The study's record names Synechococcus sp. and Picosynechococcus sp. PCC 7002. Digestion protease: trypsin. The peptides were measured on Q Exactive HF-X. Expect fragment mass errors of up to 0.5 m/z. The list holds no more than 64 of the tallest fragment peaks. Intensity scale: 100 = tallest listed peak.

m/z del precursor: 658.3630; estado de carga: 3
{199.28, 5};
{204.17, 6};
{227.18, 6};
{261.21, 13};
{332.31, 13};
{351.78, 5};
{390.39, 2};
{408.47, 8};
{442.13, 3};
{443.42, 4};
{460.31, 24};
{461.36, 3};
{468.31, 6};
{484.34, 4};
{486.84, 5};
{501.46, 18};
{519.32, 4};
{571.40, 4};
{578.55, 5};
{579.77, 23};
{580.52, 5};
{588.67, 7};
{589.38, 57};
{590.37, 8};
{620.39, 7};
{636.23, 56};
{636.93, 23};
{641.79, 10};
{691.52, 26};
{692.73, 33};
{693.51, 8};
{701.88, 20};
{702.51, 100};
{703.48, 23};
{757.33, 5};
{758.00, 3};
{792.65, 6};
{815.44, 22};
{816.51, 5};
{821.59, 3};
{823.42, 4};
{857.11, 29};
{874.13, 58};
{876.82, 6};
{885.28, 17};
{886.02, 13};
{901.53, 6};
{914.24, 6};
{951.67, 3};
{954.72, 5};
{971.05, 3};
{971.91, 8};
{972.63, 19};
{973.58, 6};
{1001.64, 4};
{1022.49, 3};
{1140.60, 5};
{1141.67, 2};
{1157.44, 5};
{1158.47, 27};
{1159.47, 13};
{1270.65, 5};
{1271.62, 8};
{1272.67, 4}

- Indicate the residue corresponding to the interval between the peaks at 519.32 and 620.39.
  That is a gap of 101.07, so it matches threonine (T) (residue mass 101.05).

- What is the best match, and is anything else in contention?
  LLYETAPLAWLIEQAGGK (prob. 0.99)

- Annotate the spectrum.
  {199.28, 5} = a2;
{204.17, 6} = y2;
{227.18, 6} = b2;
{261.21, 13} = y3;
{332.31, 13} = y4;
{351.78, 5} = y7²⁺;
{390.39, 2} = b3;
{408.47, 8} = y8²⁺;
{442.13, 3} = ?;
{443.42, 4} = ?;
{460.31, 24} = y5;
{461.36, 3} = y5 M+1;
{468.31, 6} = ?;
{484.34, 4} = ?;
{486.84, 5} = b9²⁺;
{501.46, 18} = y9²⁺;
{519.32, 4} = b4;
{571.40, 4} = ?;
{578.55, 5} = ?;
{579.77, 23} = b10²⁺;
{580.52, 5} = ?;
{588.67, 7} = ?;
{589.38, 57} = y6;
{590.37, 8} = y6 M+1;
{620.39, 7} = b5;
{636.23, 56} = b11²⁺;
{636.93, 23} = ?;
{641.79, 10} = y12²⁺;
{691.52, 26} = b6;
{692.73, 33} = b12²⁺;
{693.51, 8} = ?;
{701.88, 20} = ?;
{702.51, 100} = y7;
{703.48, 23} = y7 M+1;
{757.33, 5} = ?;
{758.00, 3} = ?;
{792.65, 6} = y15²⁺;
{815.44, 22} = y8;
{816.51, 5} = y8 M+1;
{821.59, 3} = b14²⁺;
{823.42, 4} = ?;
{857.11, 29} = b15²⁺;
{874.13, 58} = y16²⁺;
{876.82, 6} = ?;
{885.28, 17} = ?;
{886.02, 13} = ?;
{901.53, 6} = b8;
{914.24, 6} = b17²⁺;
{951.67, 3} = ?;
{954.72, 5} = ?;
{971.05, 3} = ?;
{971.91, 8} = ?;
{972.63, 19} = b9;
{973.58, 6} = b9 M+1;
{1001.64, 4} = y9;
{1022.49, 3} = ?;
{1140.60, 5} = ?;
{1141.67, 2} = ?;
{1157.44, 5} = ?;
{1158.47, 27} = b10;
{1159.47, 13} = b10 M+1;
{1270.65, 5} = ?;
{1271.62, 8} = b11;
{1272.67, 4} = b11 M+1

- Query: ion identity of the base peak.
  m/z 702.51 is identified as y7, representing the last 7 residues (IEQAGGK), charge 1+.

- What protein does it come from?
  Fructose-1,6-bisphosphatase class 1 (fbp, B1XNG1, Picosynechococcus sp.), residues 285 to 302.